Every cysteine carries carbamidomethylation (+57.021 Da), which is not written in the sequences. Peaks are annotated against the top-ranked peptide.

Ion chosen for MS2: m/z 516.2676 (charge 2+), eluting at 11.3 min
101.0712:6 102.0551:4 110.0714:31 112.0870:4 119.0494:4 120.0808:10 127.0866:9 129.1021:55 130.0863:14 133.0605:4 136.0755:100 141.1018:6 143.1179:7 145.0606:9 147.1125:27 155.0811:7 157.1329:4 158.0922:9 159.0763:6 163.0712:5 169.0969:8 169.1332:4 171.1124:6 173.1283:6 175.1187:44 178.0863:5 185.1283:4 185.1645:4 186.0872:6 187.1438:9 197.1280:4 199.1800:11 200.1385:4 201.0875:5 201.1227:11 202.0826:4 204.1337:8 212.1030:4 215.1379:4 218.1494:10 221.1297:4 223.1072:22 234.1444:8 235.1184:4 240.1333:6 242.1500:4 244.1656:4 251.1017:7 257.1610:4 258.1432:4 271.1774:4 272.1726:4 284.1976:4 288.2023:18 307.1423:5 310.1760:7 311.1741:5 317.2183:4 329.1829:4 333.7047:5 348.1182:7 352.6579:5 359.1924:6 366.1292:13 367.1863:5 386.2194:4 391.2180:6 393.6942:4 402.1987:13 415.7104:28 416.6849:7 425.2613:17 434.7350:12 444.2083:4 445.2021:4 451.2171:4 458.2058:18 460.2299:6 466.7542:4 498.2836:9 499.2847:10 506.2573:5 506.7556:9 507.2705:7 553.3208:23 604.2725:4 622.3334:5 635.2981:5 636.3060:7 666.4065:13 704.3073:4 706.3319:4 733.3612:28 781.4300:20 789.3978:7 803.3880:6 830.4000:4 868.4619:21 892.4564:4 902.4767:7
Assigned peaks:
136.0755,immonium Y
175.1187,y1
110.0714,immonium H
553.3208,y4
223.1072,a2
868.4619,y7
781.4300,y6
288.2023,y2
425.2613,y3
366.1292,b3
666.4065,y5
434.7350,y7^2+
158.0922,y1-17
348.1182,b3-18
251.1017,b2
391.2180,y6^2+
101.0712,immonium Q
333.7047,y5^2+
444.2083,internal SDIQ
112.0870,immonium R-17
271.1774,y2-17
Rank 1: YSDIQHIR (99%)
PTMs: none
Elemental formula: C45H70N14O14
Monoisotopic mass: 1030.5196 Da
Explained intensity: 40%
Backbone bonds with an ion: 7 of 7
Observed mass: 1030.521 Da
Order not fixed by the main ion series: none

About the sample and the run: Source species: Arabidopsis thaliana. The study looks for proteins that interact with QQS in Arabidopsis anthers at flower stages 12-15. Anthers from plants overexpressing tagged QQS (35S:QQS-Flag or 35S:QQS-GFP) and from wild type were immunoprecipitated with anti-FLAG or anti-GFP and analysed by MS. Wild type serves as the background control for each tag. Experimental condition: material: anthers; time: flower stage 12-15; genotype: wild type; extract: anti-FLAG immunoprecipitation. The proteins underwent trypsin digestion. Acquisition: HCD on LTQ.